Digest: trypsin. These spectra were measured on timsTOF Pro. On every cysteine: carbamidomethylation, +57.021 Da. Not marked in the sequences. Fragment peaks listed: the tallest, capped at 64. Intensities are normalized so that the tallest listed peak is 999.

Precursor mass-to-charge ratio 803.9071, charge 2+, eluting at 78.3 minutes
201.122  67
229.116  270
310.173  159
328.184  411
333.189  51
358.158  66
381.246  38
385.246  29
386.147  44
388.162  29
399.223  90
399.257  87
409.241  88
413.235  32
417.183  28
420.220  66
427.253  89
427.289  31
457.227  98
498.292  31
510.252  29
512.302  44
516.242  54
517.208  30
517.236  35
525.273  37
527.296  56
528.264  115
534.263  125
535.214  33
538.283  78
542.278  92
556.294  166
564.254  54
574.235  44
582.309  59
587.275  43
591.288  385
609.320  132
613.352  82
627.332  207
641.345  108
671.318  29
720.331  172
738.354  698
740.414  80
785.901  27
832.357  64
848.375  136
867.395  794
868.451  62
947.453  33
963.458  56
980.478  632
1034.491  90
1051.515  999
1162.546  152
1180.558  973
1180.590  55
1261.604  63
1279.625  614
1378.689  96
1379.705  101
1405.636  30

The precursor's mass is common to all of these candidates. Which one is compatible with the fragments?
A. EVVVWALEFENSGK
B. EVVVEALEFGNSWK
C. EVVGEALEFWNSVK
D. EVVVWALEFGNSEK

Option B, EVVVEALEFGNSWK. b and y ions matched to peaks: 6 for A, 17 for B, 4 for C and 6 for D.

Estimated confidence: 99%
Identified fragments: [(201.122, "a2"), (229.116, "b2"), (310.173, "b3-18"), (328.184, "b3"), (333.189, "y2"), (388.162, "NSW internal"), (399.223, "VVEA internal"), (399.257, "a4"), (409.241, "b4-18"), (413.235, "VEAL internal"), (420.220, "y3"), (427.253, "b4"), (517.236, "y4-17"), (534.263, "y4"), (538.283, "b5-18"), (556.294, "b5"), (591.288, "y5"), (609.320, "b6-18"), (627.332, "b6"), (738.354, "y6"), (740.414, "b7"), (867.395, "y7"), (963.458, "y8-17"), (980.478, "y8"), (1034.491, "y9-17"), (1051.515, "y9"), (1162.546, "y10-18"), (1180.558, "y10"), (1261.604, "y11-18"), (1279.625, "y11"), (1378.689, "y12")]